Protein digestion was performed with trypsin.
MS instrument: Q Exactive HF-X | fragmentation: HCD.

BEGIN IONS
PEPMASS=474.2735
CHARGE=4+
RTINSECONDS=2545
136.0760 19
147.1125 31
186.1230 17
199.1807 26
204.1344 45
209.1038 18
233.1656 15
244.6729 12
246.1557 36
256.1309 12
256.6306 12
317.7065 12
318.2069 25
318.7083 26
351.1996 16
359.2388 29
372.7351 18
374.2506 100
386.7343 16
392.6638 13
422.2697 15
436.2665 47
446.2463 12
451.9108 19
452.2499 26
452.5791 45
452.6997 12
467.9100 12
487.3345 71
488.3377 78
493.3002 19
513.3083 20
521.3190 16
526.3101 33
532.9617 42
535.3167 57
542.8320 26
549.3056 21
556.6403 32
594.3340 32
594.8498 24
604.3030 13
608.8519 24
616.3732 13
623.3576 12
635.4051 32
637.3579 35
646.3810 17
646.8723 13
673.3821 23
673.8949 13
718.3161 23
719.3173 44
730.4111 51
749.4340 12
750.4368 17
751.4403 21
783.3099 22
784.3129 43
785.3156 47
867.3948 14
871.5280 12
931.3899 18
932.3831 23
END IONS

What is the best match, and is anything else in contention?
* ILAHNNFVGRLIGKEGR (near certain)

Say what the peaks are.
199.1807 [a2], 386.7343 [y7²⁺], 446.2463 [b8-H2O²⁺], 493.3002 [y9²⁺], 521.3190 [a5], 532.9617 [y14³⁺], 542.8320 [y10²⁺], 549.3056 [b5], 556.6403 [y15³⁺], 594.3340 [y16³⁺], 616.3732 [y11²⁺], 673.3821 [y12²⁺], 730.4111 [y13²⁺]